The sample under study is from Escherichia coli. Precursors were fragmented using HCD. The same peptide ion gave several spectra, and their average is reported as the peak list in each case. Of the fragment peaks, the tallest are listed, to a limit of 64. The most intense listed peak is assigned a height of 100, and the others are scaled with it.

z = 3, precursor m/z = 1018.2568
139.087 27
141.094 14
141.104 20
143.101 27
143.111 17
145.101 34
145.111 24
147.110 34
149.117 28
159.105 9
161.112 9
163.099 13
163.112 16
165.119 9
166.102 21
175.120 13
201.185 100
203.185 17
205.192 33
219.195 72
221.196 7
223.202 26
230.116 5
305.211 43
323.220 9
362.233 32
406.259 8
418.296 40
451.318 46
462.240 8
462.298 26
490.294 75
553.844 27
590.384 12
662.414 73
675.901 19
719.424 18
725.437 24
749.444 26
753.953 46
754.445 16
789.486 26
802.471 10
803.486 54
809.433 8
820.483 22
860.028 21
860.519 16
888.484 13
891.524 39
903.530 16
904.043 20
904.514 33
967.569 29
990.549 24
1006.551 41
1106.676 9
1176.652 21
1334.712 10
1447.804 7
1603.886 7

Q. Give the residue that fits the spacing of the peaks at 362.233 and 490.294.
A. A gap of 128.061 fits glutamine (Q), residue mass 128.059.

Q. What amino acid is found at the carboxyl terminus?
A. Lysine (K)

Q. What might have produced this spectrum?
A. (+304.21)-GQPSK(+304.21)PFVGVLSAGIN(+0.98)AASPNK(+304.21) (prob. 99%)

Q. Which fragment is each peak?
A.
451.318: y1
662.414: y3
749.444: y4
820.483: y5
891.524: y6
1006.551: y7
1176.652: y9
1334.712: y11
1447.804: y12
1603.886: y14
362.233: b1
490.294: b2
1106.676: b5
553.844: b5^2
675.901: b7^2
725.437: b8^2
753.953: b9^2
803.486: b10^2
860.028: b11^2
903.530: b12^2
967.569: b14^2
462.298: a2
230.116: internal AAS
305.211: tag ion
754.445: b9^2 isotope
860.519: b11^2 isotope
904.043: b12^2 isotope